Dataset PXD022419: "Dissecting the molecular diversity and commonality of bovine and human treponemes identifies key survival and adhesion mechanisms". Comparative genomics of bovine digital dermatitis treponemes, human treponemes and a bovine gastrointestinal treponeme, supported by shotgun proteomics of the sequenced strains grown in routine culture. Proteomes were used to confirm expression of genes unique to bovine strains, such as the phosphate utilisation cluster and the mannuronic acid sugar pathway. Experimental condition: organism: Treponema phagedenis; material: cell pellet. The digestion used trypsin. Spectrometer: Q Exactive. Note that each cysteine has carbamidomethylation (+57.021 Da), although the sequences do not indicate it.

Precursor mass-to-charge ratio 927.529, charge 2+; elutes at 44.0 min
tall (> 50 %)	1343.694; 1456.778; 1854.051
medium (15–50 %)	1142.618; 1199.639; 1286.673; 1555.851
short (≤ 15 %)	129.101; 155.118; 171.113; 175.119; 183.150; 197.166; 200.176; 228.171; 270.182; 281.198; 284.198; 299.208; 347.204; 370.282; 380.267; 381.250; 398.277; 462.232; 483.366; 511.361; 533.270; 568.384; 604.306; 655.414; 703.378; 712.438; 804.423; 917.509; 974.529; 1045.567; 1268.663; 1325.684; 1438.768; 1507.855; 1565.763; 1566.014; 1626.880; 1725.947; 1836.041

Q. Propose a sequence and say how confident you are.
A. KVAVIGSGPAGLTVAADTAR
Assignment confidence: very high

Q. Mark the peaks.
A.
mz,ion
171.113,VA internal
175.119,y1
200.176,a2
228.171,b2
270.182,VAV internal
281.198,b3-H2O
284.198,AVI internal
299.208,b3
347.204,y3
370.282,a4
380.267,b4-H2O
381.250,b4-NH3
398.277,b4
462.232,y4
483.366,a5
511.361,b5
533.270,y5
568.384,b6
604.306,y6
655.414,b7
703.378,y7
712.438,b8
804.423,y8
917.509,y9
974.529,y10
1045.567,y11
1142.618,y12
1199.639,y13
1268.663,y14-H2O
1286.673,y14
1325.684,y15-H2O
1343.694,y15
1438.768,y16-H2O
1456.778,y16
1507.855,b17
1555.851,y17
1626.880,y18
1725.947,y19
1854.051,p

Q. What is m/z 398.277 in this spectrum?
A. The peak at m/z 398.277 is b4: the first 4 residues (KVAV), charge 1+.

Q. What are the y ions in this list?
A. y1, y3, y4, y5, y6, y7, y8, y9, y10, y11, y12, y13, y14, y15, y16, y17, y18 and y19.

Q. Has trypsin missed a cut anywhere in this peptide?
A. No cut occurred after K1, so the count is 1.